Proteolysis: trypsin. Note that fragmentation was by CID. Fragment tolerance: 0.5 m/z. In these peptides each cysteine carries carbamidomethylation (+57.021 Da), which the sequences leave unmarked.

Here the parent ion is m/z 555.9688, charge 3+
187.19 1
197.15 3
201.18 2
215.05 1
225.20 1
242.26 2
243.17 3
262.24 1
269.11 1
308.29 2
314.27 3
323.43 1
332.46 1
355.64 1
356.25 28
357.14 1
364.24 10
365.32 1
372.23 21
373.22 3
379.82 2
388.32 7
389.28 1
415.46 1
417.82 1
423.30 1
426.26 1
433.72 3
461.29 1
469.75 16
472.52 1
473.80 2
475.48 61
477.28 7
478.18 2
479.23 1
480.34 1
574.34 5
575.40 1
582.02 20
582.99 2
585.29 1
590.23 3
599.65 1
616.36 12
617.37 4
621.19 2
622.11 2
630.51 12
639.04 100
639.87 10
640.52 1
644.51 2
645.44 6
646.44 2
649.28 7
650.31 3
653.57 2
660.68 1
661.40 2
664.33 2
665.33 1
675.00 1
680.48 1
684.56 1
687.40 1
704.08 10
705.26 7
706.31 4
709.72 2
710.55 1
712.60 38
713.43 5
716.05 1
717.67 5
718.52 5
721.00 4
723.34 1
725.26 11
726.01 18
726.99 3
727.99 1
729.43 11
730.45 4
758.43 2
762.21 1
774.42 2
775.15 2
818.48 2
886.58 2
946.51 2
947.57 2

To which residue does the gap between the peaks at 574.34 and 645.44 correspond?
The separation is 71.10, consistent with alanine (A) at residue mass 71.04.

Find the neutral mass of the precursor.
M = (m/z − 1.00728) × 3 = 1664.885 Da.

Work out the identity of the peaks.
574.34 y5+
645.44 y6+
379.82 y7++
582.02 y11++
639.04 y12++
712.60 y13++
475.48 y13+++
243.17 b2+
372.23 b3-H2O+
649.28 b5-H2O+
373.22 b3-H2O+ isotope
575.40 y5+ isotope
646.44 y6+ isotope

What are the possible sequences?
EIM[+15.9949]NYIGALALEGKK
Confidence: 99%